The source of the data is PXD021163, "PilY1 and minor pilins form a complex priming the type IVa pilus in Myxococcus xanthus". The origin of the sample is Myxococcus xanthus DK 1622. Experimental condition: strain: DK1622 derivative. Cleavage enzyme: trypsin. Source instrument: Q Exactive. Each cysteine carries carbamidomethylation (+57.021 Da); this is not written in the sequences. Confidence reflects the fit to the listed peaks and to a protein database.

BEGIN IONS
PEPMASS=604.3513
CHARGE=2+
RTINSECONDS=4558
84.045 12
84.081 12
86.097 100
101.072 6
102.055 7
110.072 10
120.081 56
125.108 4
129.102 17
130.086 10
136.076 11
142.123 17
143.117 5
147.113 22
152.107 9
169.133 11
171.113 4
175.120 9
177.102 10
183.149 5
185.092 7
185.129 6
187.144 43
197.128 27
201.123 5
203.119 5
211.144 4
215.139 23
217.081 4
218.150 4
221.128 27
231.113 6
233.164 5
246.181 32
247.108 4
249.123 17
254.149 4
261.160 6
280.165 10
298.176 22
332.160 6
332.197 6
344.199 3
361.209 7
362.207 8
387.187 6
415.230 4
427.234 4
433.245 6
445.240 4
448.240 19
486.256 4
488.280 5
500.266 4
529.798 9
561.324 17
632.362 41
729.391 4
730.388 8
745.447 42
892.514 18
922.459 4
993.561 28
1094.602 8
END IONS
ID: LTTFLALSDVK
Match probability: 0.99
Mods: none | Elemental formula: C56H94N12O17 | Calculated mass: 1206.6860 Da | Precursor error: +1.7 ppm | Backbone bonds with an ion: 10 of 10 | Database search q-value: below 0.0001 | Protein's organism: Myxococcus xanthus | Stretches of unproven order: none
Fragment matches: L/I immonium = 86.097 | F immonium = 120.081 | a2 = 187.144 | y7 = 745.447 | y6 = 632.362 | y2 = 246.181 | y9 = 993.561 | b2-18 = 197.128 | internal TF-28 = 221.128 | b2 = 215.139 | y1 = 147.113 | b3-18 = 298.176 | y4 = 448.240 | y8 = 892.514 | y5 = 561.324 | y1-18 = 129.102 | internal TF = 249.123 | K-17 immonium = 84.081 | y1-17 = 130.086 | internal TFL = 362.207 | y10 = 1094.602 | y3 = 361.209 | internal FL = 261.160 | internal ALSD = 387.187 | internal TFLA = 433.245 | internal LA = 185.129 | internal FLA = 332.197 | internal TF-18 = 231.113 | internal LS = 201.123 | internal FL-28 = 233.164 | y9-18^2 = 488.280 | b4-18 = 445.240 | internal TFL-18 = 344.199